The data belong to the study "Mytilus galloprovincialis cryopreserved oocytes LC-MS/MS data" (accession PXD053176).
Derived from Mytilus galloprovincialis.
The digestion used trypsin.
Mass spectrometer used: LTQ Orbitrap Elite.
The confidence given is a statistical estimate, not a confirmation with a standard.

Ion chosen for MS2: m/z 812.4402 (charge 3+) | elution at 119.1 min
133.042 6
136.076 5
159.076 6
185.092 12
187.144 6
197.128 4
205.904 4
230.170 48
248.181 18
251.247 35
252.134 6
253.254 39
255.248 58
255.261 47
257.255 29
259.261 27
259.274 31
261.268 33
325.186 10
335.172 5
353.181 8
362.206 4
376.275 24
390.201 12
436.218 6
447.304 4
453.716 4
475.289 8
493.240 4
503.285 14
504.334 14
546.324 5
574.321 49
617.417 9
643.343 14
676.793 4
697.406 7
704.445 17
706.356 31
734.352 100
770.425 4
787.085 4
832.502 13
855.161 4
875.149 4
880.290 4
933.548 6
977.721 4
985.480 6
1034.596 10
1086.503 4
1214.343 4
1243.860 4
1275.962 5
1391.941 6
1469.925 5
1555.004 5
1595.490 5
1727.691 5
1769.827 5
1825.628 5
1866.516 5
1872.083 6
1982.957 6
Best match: [TMT6plex]-C[Carbamidomethyl]IAC[Carbamidomethyl]PPGTTTLTTGASLQK[TMT6plex] - 99%
Modifications: a TMT 6/10/11-plex tag on the N-terminus, carbamidomethylation on C1, carbamidomethylation on C4 and a TMT 6/10/11-plex tag on K19 | Formula: C98[13C]8H181N25[15N]2O33S2 | Mass error: +0.9 ppm | Bond coverage: 12 of 18 | Source protein: Uncharacterized protein (MGAL_10B058600, A0A8B6F3H4) | Taxon: Mytilus galloprovincialis | Precursor neutral mass: 2434.299 Da | Residues whose order the peaks leave open: P5-G7, T8-L11, G14-A15
Marked peaks:
Imm-C(cam) 133.04
intact tag 230.17
internal-PPG 252.13
internal-PPGT 353.18
a1 362.21
y1 376.28
b1 390.20
a2 475.29
b2 503.29
y2 504.33
a3 546.32
b3 574.32
y3 617.42
y4 704.45
a4 706.36
b4 734.35
y6 832.50
y7 933.55
b7 985.48
y8 1034.60